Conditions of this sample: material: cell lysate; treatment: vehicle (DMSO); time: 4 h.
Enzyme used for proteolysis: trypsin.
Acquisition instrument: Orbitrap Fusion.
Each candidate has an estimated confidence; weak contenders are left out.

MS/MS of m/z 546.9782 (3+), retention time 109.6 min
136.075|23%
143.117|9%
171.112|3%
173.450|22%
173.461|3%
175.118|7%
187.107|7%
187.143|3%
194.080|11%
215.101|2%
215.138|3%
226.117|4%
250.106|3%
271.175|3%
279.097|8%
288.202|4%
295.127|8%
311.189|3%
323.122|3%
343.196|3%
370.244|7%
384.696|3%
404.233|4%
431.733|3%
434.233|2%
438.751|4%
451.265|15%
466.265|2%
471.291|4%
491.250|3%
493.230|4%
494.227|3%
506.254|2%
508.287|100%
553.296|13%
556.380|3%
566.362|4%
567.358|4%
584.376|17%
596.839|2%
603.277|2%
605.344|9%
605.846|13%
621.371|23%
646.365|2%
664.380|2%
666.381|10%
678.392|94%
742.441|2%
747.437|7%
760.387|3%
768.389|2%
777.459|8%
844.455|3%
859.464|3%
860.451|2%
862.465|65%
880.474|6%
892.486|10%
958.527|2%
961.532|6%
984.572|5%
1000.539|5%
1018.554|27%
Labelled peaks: 136.075 -> imm. Y, 143.117 -> internal GL-CO, 171.112 -> internal GL, 175.118 -> y1, 187.107 -> internal DV-CO, 187.143 -> internal TL-CO, 215.101 -> internal DV, 215.138 -> internal TL, 271.175 -> y2-NH3, 279.097 -> internal YD, 288.202 -> y2, 311.189 -> y5++, 343.196 -> internal IQT, 370.244 -> b3, 431.733 -> b7++, 451.265 -> y3, 471.291 -> b4, 491.250 -> internal LYDV, 493.230 -> internal TLYD, 508.287 -> y4, 556.380 -> a5, 566.362 -> b5-H2O, 584.376 -> b5, 621.371 -> y5, 678.392 -> y6, 747.437 -> b6, 777.459 -> y7, 844.455 -> b7-H2O, 862.465 -> b7, 892.486 -> y8, 961.532 -> b8, 1000.539 -> b9-H2O, 1018.554 -> b9
Best match: KIQTLYDVGLGYIR, very high, 99%
Mods: none; Elemental formula: C76H123N19O21; Monoisotopic mass: 1637.9141 Da; Precursor mass error: -0.8 ppm; Explained intensity: 76%; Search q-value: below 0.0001; Measured neutral mass: 1637.913 Da; Stretches of unproven order: K1-Q3